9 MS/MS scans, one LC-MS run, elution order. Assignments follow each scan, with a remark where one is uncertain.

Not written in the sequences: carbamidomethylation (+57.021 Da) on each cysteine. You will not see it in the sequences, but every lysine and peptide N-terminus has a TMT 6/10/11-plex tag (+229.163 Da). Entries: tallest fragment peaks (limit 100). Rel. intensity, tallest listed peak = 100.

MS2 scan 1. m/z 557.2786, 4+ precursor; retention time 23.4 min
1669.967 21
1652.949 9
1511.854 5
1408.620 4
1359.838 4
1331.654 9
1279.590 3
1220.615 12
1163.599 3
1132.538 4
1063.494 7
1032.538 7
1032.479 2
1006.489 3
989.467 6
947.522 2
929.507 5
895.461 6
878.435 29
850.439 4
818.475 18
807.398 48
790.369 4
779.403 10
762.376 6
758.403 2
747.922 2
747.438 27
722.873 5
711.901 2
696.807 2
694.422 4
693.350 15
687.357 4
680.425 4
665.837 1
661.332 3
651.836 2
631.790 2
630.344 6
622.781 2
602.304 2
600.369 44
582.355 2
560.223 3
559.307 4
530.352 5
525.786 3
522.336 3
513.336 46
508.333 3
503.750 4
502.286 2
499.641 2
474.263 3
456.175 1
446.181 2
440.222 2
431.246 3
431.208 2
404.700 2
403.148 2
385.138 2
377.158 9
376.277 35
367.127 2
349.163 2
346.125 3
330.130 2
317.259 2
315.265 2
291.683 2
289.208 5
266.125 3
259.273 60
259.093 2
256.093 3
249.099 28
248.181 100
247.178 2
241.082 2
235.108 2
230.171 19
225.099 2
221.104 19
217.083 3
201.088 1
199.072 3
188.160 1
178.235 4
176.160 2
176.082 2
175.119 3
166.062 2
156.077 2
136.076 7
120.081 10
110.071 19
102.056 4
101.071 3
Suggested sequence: Q[Ammonia-loss]HQSNAQGSEEAFSHK 35%; alternatively QHQ[Ammonia-loss]SNAQGSEEAFSHK 35%; alternatively QHQSN[Ammonia-loss]AQGSEEAFSHK 5%
Ion assignments (best match): 101.071 is imm Q, 102.056 is imm E, 110.071 is imm H, 120.081 is imm F, 199.072 is int. SE-H2O, 201.088 is int. EA, 217.083 is int. SE, 225.099 is int. SH, 230.171 is whole tag, 235.108 is int. FS, 241.082 is int. EE-H2O, 259.093 is int. EE, 266.125 is int. HQ, 291.683 is y3-H2O²⁺, 330.130 is int. EEA, 346.125 is int. SEE, 376.277 is y1, 403.148 is int. GSEE, 431.208 is b6-NH3²⁺, 474.263 is y6²⁺, 503.750 is b7²⁺, 513.336 is y2, 582.355 is y3-H2O, 600.369 is y3, 631.790 is b10-NH3²⁺, 665.837 is y10-H2O²⁺, 693.350 is b4, 747.438 is y4, 779.403 is a5, 790.369 is b5-NH3, 807.398 is b5, 818.475 is y5, 850.439 is a6, 878.435 is b6, 929.507 is y6-H2O, 947.522 is y6, 989.467 is b7-NH3, 1006.489 is b7, 1132.538 is b9-H2O, 1163.599 is y8, 1220.615 is y9, 1279.590 is b10, 1331.654 is y10-NH3

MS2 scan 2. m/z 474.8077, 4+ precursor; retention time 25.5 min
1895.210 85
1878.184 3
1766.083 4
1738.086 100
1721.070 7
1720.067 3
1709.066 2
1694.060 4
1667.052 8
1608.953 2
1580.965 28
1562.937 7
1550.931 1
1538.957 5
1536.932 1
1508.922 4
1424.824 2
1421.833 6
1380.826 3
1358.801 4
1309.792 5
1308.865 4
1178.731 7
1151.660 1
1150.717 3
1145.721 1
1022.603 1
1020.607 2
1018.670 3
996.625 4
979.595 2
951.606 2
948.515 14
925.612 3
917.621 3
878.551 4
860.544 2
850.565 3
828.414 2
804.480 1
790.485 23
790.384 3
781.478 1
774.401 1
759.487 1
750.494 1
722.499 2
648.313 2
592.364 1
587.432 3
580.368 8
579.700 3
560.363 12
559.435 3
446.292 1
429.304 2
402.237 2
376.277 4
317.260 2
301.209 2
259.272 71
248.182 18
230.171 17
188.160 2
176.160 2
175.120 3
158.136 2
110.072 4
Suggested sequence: KYQTKPSK 90%
Mods: only the fixed ones
Monoisotopic mass: 1895.2016 Da
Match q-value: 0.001
Source protein: Spore cortex-lytic enzyme (sleB, P50739)
Specificity: one end was not made by the enzyme
Ion assignments: 230.171 is whole tag, 376.277 is y1, 446.292 is b5³⁺, 559.435 is a1, 560.363 is y3, 587.432 is b1, 722.499 is a2, 750.494 is b2, 850.565 is a3, 860.544 is b3-H2O, 878.551 is b3, 917.621 is y4, 951.606 is a4, 979.595 is b4, 1018.670 is y5, 1309.792 is y7

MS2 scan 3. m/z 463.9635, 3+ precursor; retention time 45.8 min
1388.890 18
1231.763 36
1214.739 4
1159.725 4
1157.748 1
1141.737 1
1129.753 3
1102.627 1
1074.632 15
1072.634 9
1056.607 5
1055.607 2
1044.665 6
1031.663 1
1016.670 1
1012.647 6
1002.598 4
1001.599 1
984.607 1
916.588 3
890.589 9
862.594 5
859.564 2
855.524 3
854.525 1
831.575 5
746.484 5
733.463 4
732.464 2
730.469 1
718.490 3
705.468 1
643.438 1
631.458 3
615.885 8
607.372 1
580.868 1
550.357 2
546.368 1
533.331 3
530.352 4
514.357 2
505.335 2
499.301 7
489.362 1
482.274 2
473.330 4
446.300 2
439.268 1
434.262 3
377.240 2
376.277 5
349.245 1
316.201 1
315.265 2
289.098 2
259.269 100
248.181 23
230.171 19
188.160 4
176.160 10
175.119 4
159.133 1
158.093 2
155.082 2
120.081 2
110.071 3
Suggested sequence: FGVKPGLGR picked at isotope +1 90%
Mods: only the fixed ones
Monoisotopic mass: 1387.8705 Da
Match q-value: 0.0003
Source protein: Dihydrofolate synthase/folylpolyglutamate synthase (folC, Q05865)
Ion assignments: 120.081 is imm F, 158.093 is y1-NH3, 175.119 is y1, 230.171 is whole tag, 349.245 is a1, 377.240 is b1, 434.262 is b2, 482.274 is y5-NH3, 499.301 is y5, 505.335 is a3, 533.331 is b3, 862.594 is a4, 890.589 is b4, 1012.647 is y8, 1016.670 is a6, 1044.665 is b6, 1129.753 is a7, 1157.748 is b7, 1388.890 is precursor

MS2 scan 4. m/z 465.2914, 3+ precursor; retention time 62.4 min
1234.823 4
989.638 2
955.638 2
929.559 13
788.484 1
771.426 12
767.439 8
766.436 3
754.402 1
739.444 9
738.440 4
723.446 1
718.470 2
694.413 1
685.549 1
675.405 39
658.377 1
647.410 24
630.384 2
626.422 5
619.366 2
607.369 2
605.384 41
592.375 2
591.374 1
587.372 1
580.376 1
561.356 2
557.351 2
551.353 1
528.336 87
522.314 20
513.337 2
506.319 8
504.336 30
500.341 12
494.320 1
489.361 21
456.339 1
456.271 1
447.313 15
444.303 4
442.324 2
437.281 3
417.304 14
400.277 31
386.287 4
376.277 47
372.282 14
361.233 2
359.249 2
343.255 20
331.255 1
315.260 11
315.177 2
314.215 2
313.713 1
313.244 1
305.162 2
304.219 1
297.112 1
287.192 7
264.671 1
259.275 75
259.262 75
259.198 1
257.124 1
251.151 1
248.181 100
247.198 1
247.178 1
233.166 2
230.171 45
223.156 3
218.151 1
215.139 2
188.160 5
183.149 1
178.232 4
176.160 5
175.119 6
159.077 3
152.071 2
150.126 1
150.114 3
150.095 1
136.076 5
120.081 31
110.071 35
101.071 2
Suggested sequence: GIQFITGAK picked at isotope +1 99%
Mods: only the fixed ones
Monoisotopic mass: 1391.8542 Da
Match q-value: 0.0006
Source protein: Dihydrolipoyl dehydrogenase (bfmBC, P54533)
Ion assignments: 101.071 is imm Q, 120.081 is imm F, 230.171 is whole tag, 259.198 is a1, 287.192 is b1, 359.249 is y1-NH3, 372.282 is a2, 376.277 is y1, 400.277 is b2, 447.313 is y2, 500.341 is a3, 504.336 is y3, 528.336 is b3, 587.372 is y4-H2O, 605.384 is y4, 647.410 is a4, 658.377 is b4-NH3, 675.405 is b4, 718.470 is y5, 788.484 is b5

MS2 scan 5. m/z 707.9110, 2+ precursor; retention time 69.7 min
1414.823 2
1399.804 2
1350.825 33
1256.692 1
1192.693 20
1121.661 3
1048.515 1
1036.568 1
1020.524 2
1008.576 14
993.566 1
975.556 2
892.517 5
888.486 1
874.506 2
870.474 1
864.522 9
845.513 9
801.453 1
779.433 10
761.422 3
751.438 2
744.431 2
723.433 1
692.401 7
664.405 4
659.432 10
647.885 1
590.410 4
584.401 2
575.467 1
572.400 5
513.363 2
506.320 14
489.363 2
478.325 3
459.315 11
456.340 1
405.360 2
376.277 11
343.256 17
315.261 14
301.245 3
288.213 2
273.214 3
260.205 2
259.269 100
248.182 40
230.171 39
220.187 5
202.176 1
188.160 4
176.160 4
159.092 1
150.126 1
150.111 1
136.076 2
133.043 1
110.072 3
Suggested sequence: IYWSIM[Oxidation]K 99%
Mods: oxidation on M6
Monoisotopic mass: 1413.8096 Da
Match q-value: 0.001
Source protein: Glucose-1-phosphate thymidylyltransferase (rmlA, P39629)
Specificity: one end was not made by the enzyme
Ion assignments: 136.076 is imm Y, 159.092 is imm W, 230.171 is whole tag, 315.261 is a1, 343.256 is b1, 376.277 is y1, 459.315 is y2-CH4SO, 478.325 is a2, 506.320 is b2, 572.400 is y3-CH4SO, 659.432 is y4-CH4SO, 664.405 is a3, 692.401 is b3, 723.433 is y4, 751.438 is a4, 761.422 is b4-H2O, 779.433 is b4, 845.513 is y5-CH4SO, 864.522 is a5, 874.506 is b5-H2O, 892.517 is b5, 975.556 is b6-CH4SO, 1008.576 is y6-CH4SO, 1414.823 is precursor

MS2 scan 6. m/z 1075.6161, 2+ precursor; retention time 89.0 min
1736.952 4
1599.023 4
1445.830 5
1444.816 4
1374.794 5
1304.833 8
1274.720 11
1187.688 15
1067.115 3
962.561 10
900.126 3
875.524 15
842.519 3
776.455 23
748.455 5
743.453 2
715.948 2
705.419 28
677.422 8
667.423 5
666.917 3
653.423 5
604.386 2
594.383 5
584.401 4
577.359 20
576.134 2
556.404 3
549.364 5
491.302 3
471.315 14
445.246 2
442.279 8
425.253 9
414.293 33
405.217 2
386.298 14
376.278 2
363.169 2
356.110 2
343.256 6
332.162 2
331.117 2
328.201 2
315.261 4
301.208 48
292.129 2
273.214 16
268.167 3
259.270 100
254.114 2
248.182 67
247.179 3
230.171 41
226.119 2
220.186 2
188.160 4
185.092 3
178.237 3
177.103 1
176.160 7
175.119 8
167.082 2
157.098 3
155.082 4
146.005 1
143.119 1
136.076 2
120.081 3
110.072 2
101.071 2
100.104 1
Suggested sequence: AIYQAVSPSFLTVTPGIR picked at isotope +1 99%
Mods: only the fixed ones
Monoisotopic mass: 2148.2146 Da
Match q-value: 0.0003
Source protein: Orotidine 5'-phosphate decarboxylase (pyrF, P25971)
Ion assignments: 101.071 is imm Q, 120.081 is imm F, 136.076 is imm Y, 155.082 is int. PG, 157.098 is int. SP-CO, 167.082 is int. SP-H2O, 175.119 is y1, 185.092 is int. SP, 230.171 is whole tag, 268.167 is int. PGI, 273.214 is a1, 292.129 is int. YQ, 301.208 is b1, 328.201 is y3-NH3, 332.162 is int. PSF, 363.169 is int. YQA, 386.298 is a2, 405.217 is int. IYQ, 414.293 is b2, 425.253 is y4-NH3, 442.279 is y4, 445.246 is int. PSFL, 549.364 is a3, 577.359 is b3, 677.422 is a4, 705.419 is b4, 743.453 is y7, 748.455 is a5, 776.455 is b5, 875.524 is b6, 962.561 is b7, 1187.688 is y11, 1274.720 is y12, 1444.816 is y14, 1445.830 is y14 iso1

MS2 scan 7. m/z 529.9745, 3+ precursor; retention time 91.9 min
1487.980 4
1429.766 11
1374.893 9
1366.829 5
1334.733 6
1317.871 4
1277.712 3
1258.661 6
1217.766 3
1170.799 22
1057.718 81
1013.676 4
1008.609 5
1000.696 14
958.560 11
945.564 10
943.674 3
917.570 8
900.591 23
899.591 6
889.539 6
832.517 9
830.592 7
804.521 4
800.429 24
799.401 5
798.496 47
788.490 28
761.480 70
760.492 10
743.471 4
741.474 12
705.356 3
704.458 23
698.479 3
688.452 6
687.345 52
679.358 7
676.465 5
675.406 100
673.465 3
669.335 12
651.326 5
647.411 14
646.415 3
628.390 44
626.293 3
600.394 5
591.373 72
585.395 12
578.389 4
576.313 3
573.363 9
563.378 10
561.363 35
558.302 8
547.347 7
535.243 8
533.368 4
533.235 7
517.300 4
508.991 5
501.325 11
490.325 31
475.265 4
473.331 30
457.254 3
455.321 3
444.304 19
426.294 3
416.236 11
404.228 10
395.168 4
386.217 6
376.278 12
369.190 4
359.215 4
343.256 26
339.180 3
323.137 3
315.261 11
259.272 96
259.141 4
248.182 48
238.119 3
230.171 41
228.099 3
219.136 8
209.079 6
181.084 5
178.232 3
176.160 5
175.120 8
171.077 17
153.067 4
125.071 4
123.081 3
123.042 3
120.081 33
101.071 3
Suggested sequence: none found

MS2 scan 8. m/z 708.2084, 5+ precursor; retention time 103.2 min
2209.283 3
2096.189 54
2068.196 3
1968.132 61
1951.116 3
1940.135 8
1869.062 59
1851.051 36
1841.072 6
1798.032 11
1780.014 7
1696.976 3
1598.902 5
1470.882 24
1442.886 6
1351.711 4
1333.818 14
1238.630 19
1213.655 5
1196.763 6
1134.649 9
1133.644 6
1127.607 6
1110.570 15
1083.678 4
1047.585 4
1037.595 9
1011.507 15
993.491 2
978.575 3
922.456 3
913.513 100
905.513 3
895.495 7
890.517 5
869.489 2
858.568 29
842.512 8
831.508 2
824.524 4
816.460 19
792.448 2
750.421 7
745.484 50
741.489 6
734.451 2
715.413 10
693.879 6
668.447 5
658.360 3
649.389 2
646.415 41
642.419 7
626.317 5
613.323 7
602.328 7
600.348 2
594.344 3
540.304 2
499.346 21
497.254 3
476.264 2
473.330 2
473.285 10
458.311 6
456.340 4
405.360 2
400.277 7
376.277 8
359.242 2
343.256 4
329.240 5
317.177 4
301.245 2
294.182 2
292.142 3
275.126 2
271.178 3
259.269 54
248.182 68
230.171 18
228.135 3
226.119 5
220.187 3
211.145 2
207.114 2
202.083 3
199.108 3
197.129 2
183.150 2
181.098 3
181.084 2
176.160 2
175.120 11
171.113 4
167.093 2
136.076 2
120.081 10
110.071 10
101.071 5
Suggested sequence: VAVFVLPQIHHPETAVQIISNVPTLENAIR picked at isotope +2 98%
Mods: only the fixed ones
Monoisotopic mass: 3533.9925 Da
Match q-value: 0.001
Source protein: Uncharacterized protein YphB (yphB, P50742)
Ion assignments: 101.071 is imm Q, 110.071 is imm H, 120.081 is imm F, 171.113 is int. AV, 175.120 is y1, 181.098 is int. PT-H2O, 183.150 is int. LP-CO, 197.129 is int. VP, 199.108 is int. PT, 202.083 is int. SN, 211.145 is int. LP, 226.119 is int. PQ, 228.135 is int. VQ, 230.171 is whole tag, 271.178 is y2-NH3, 275.126 is int. HH, 301.245 is a1, 329.240 is b1, 359.242 is y3, 400.277 is b2, 473.285 is y4, 476.264 is int. PQIH, 499.346 is b3, 602.328 is y5, 613.323 is int. PQIHH, 626.317 is int. PETAVQ, 646.415 is b4, 715.413 is y6, 745.484 is b5, 816.460 is y7, 858.568 is b6, 890.517 is b14-H2O²⁺, 895.495 is y8-H2O, 913.513 is y8, 978.575 is b25³⁺, 1083.678 is b8, 1196.763 is b9, 1213.655 is y11, 1333.818 is b10, 1442.886 is a11, 1470.882 is b11, 1696.976 is b13, 1780.014 is b14-H2O, 1798.032 is b14, 1841.072 is a15, 1851.051 is b15-H2O, 1869.062 is b15, 1940.135 is a16, 1951.116 is b16-NH3, 1968.132 is b16, 2068.196 is a17, 2096.189 is b17, 2209.283 is b18

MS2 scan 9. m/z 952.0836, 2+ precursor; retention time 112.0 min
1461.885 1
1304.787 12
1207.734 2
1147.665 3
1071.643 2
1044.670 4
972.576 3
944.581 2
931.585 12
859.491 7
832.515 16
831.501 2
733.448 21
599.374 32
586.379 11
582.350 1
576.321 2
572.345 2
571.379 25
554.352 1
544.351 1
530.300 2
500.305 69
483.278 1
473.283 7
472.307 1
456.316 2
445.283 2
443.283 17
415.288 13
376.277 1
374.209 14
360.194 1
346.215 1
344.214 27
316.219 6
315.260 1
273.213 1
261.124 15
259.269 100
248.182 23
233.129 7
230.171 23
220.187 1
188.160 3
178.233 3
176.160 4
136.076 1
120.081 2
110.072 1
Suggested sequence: NVGVPYIVVFLN[Ammonia-loss]K 35%
Ion assignments: 120.081 is imm F, 136.076 is imm Y, 230.171 is whole tag, 233.129 is int. PY-CO, 261.124 is int. PY, 316.219 is a1, 344.214 is b1, 346.215 is int. VVF, 360.194 is int. VPY, 374.209 is int. PYI, 376.277 is y1, 415.288 is a2, 443.283 is b2, 472.307 is a3, 483.278 is b3-NH3, 500.305 is b3, 571.379 is a4, 572.345 is int. PYIVV, 582.350 is b4-NH3, 586.379 is y3, 599.374 is b4, 733.448 is y4, 831.501 is a6, 832.515 is y5, 859.491 is b6, 931.585 is y6, 944.581 is a7, 972.576 is b7, 1044.670 is y7, 1071.643 is b8, 1207.734 is y8, 1304.787 is y9

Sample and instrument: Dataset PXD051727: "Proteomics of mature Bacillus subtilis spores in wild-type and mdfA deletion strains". organism=Bacillus subtilis PY79. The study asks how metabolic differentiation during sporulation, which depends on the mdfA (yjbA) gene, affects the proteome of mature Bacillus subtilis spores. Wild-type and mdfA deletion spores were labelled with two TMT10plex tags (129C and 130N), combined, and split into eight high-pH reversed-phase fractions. Recorded for this sample: strain: PY79; material: mature spores; extract: high pH reversed-phase peptide fraction; fraction: 8. Digestion protease: trypsin. The instrument used was Orbitrap Fusion.